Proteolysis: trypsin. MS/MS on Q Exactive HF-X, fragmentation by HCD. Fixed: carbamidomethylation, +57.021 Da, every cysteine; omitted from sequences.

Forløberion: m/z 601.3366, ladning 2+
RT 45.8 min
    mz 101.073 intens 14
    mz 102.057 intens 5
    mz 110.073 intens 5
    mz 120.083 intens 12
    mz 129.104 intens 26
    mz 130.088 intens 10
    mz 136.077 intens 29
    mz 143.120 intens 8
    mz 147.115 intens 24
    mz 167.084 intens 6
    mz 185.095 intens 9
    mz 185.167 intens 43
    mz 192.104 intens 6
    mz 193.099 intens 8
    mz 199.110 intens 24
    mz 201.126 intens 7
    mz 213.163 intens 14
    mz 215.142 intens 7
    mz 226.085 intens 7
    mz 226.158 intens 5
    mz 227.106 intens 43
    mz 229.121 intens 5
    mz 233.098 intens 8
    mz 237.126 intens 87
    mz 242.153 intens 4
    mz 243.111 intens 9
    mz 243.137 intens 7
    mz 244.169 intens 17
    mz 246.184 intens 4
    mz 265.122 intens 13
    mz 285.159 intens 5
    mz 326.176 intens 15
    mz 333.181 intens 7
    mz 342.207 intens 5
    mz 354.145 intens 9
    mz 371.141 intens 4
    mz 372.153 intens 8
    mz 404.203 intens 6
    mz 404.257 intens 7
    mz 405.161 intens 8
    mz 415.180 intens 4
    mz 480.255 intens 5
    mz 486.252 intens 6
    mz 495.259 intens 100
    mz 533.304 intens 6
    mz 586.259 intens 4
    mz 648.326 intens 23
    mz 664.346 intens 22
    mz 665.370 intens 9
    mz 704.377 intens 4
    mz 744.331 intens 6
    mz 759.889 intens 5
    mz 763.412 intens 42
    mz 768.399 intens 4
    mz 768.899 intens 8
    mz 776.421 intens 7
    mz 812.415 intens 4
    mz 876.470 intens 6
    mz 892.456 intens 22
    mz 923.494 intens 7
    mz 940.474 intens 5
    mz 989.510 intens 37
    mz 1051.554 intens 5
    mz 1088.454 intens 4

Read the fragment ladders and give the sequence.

A neutral mass of 1200.659 Da follows from the precursor at m/z 601.3366 with charge 2+.

y ladder as read from the C-terminus, with water plus a proton (19.018) as the base:
y1 147.115: +128.097 = K
y2 246.184: +99.069 = V
y4 404.257: +158.073 = tentatively A + S, or G + T, order unknown
y5 533.304: +129.047 = E
y6 664.346: +131.042 = M
y7 763.412: +99.066 = V
y8 892.456: +129.044 = E
y9 989.510: +97.054 = P
Whole peptide (MH+) minus the last y ion: 212.16 = tentatively L/I + V, order unknown

These singly charged ions give only part of the sequence: [gap 212.16]PEVME[gap 158.073]VK.

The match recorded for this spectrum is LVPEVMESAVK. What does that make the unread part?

212.16: LV, 212.152 by calculation
158.073: SA, 158.069 by calculation
Calculated mass 1200.642 Da; observed 1200.659 Da.

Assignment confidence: 0.99
Matched peaks: 147.115 [y1], 246.184 [y2], 404.257 [y4], 533.304 [y5], 664.346 [y6], 763.412 [y7], 892.456 [y8], 989.510 [y9], 495.259 [y9 2+], 213.163 [b2], 129.104 [y1-H2O], 130.088 [y1-NH3], 486.252 [y9-H2O 2+], 185.167 [a2], 326.176 [int VPE], 586.259 [int PEVME], 102.057 [Imm-E]
Probably co-isolated: TYENQLQFKPFCPK, charge 3, m/z 600.64; its peaks: 244.169 [y2], 265.122 [b2], 404.203 [y3], 648.326 [y5], 776.421 [y6], 923.494 [y7], 1051.554 [y8]